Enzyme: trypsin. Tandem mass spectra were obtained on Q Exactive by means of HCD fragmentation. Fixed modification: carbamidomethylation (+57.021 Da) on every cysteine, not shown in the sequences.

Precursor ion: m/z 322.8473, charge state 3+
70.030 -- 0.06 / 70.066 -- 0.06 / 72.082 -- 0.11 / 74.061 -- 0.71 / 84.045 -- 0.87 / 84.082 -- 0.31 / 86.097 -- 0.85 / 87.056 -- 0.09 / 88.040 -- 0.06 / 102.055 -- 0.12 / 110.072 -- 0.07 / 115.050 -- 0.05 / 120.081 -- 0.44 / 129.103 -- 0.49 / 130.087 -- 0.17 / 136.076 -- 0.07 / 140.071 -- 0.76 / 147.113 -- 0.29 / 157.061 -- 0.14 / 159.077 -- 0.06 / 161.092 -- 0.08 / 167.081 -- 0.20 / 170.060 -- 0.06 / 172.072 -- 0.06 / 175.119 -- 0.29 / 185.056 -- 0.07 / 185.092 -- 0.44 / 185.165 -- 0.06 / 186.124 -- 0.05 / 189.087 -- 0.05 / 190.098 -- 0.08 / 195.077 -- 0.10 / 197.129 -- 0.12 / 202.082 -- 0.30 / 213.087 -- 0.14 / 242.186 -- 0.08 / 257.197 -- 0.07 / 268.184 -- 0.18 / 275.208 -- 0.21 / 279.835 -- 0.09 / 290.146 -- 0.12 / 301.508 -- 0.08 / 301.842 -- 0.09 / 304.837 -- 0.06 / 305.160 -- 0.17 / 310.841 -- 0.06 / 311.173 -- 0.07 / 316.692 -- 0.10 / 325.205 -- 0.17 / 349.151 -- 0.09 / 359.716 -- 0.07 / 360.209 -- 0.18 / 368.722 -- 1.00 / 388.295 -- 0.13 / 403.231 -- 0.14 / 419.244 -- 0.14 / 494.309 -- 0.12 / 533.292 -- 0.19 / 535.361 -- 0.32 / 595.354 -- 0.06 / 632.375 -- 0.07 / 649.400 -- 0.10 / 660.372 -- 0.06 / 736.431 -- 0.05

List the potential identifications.
1. ETSNFIKK (0.99)

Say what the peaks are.
74.06 [y1^2+], 84.05 [immonium E-H2O], 84.08 [immonium K-NH3], 86.10 [immonium L/I], 87.06 [immonium N], 102.06 [a1], 120.08 [immonium F], 129.10 [y1-H2O], 130.09 [y1-NH3], 147.11 [y1], 161.09 [TS-CO internal], 189.09 [TS internal], 202.08 [SN internal], 213.09 [b2-H2O], 242.19 [IK internal], 257.20 [y2-H2O], 268.18 [y4^2+], 275.21 [y2], 279.84 [y7^3+], 316.69 [y5-NH3^2+], 325.21 [y5^2+], 349.15 [SNF internal], 359.72 [y6-H2O^2+], 360.21 [y6-NH3^2+], 368.72 [y6^2+], 388.30 [y3], 419.24 [y7^2+], 535.36 [y4], 632.38 [y5-NH3], 649.40 [y5], 736.43 [y6]